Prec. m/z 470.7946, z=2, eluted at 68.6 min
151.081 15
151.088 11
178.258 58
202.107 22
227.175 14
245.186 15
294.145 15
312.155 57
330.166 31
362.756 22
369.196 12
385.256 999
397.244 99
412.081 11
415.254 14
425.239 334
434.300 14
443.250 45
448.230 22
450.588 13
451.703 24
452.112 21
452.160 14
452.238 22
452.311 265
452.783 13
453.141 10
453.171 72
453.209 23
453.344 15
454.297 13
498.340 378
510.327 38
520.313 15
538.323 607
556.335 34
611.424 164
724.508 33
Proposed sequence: ESILLPRI
Assignment confidence: 0.99
Mods: none
Monoisotopic mass: 939.5753 Da
Mass error: -0.7 ppm
Intensity explained: 76%
Protein: Spatacsin (SPG11, Q96JI7)
Precursor neutral mass: 939.575 Da
Labelled peaks: 227.175 [internal-IL]; 312.155 [b3-H2O]; 330.166 [b3]; 362.756 [y6^2]; 385.256 [y3]; 415.254 [a4]; 425.239 [b4-H2O]; 443.250 [b4]; 498.340 [y4]; 538.323 [b5-H2O]; 556.335 [b5]; 611.424 [y5]; 724.508 [y6]

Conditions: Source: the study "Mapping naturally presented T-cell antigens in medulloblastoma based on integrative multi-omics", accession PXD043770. The sample material stems from Homo sapiens. Conditions of this sample: material: brain tumor tissue; clinical group: medulloblastoma; extract: HLA class I immunoprecipitation (W6/32). These are peptides measured without any protease digest. Setup: Orbitrap Fusion Lumos, CID.